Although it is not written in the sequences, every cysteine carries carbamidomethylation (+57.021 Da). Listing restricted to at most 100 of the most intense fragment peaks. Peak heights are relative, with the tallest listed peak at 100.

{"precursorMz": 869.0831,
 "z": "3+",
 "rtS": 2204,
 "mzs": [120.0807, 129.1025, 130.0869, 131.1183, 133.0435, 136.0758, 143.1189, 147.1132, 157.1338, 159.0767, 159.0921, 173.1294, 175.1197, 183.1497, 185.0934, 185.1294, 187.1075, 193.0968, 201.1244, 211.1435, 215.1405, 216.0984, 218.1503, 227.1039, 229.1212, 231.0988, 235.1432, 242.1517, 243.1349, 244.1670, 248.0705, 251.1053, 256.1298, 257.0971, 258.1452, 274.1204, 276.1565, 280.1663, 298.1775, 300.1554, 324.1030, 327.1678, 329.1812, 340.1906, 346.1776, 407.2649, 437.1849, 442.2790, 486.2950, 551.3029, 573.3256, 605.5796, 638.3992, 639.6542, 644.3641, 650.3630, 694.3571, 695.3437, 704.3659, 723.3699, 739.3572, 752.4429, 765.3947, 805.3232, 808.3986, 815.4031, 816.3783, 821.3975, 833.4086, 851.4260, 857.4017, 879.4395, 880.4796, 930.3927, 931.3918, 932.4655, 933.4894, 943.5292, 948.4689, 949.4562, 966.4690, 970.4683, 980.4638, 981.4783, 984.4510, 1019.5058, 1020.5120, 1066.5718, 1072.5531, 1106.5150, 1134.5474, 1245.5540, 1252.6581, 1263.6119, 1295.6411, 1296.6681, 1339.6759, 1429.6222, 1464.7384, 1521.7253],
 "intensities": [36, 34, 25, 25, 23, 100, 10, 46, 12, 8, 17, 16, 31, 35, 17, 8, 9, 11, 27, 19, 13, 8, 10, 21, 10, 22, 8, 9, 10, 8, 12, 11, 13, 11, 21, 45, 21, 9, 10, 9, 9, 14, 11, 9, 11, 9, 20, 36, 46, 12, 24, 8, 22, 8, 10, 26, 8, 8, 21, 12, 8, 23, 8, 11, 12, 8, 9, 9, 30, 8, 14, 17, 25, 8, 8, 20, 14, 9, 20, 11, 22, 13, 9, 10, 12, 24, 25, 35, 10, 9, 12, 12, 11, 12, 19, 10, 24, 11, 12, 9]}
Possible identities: {"WGPPLVDGGSPISCYSVEMSPIEK": 0.99}
Molecular formula: C116H177N27O37S2
Theoretical neutral mass: 2604.2240 Da
Matched intensity: 38%
From protein: Fibronectin type-III domain-containing protein 3A (FNDC3A, Q9Y2H6)
Position in protein: 683-706
Measured neutral mass: 2604.227 Da
Ion assignments: 147.11 y1, 276.16 y2, 486.30 y4, 573.33 y5, 704.37 y6, 833.41 y7, 932.47 y8, 1019.51 y9, 1429.62 y12, 551.30 b5, 650.36 b6, 765.39 b7, 879.44 b9, 966.47 b10, 129.10 y1-H2O, 130.09 y1-NH3, 258.15 y2-H2O, 815.40 y7-H2O, 816.38 y7-NH3, 948.47 b10-H2O, 280.17 internal-SPI-H2O, 298.18 internal-SPI, 407.26 internal-PPLV, 133.04 imm. C(cam), 136.08 imm. Y, 159.09 imm. W, 1020.51 y9 isotope

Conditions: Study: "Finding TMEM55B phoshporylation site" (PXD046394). Sample from Homo sapiens. Experimental condition: strain: U2OS; material: cells; genotype: TMEM55B wild type-GFP expression (adenovirus); treatment: sodium arsenite; dose: 300 µM; time: 2 h; extract: GFP pull-down, gel band, chymotrypsin digest. Instrument used: Orbitrap Fusion Lumos. Fragmentation used: HCD.